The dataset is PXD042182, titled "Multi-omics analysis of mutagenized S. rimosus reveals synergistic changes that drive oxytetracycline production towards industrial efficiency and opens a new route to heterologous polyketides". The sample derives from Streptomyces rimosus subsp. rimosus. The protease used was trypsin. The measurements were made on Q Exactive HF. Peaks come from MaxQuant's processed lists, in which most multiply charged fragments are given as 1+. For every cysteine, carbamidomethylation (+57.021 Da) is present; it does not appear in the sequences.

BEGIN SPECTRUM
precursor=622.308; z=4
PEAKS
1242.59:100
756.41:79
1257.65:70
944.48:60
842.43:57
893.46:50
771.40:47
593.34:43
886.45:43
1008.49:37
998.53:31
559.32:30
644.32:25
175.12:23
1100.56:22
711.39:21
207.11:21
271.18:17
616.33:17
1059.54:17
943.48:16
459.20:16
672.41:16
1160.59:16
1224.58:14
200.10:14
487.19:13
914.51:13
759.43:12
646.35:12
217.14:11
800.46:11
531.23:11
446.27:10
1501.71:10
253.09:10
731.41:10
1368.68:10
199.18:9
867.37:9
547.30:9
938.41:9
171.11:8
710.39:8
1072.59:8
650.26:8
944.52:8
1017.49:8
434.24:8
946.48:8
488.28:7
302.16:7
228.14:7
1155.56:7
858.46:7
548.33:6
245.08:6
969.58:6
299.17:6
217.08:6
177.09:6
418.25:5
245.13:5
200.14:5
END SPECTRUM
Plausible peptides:
- VRDCLLEVDEPTDGQLVEKDR, probability 0.99
Calculated mass: 2485.2119 Da
Matched intensity: 24%
Cleavages seen: 12 of 20
Organism: Streptomyces rimosus
Neutral mass: 2485.203 Da
Order not shown by the fragments: V1-C4, L6-E7, D9-E10, G14-Q15, V17-E18, K19-D20
Peak labels: y1 = 175.12, y3 = 418.25, y5 = 646.35, y6 = 759.43, y8 = 944.52, y9 = 1059.54, y10 = 1160.59, y11 = 1257.65, y13 = 1501.71, b4 = 531.23, b5 = 644.32, b7 = 886.45, y12-H2O = 1368.68, a5 = 616.33, a7 = 858.46, int. GQL = 299.17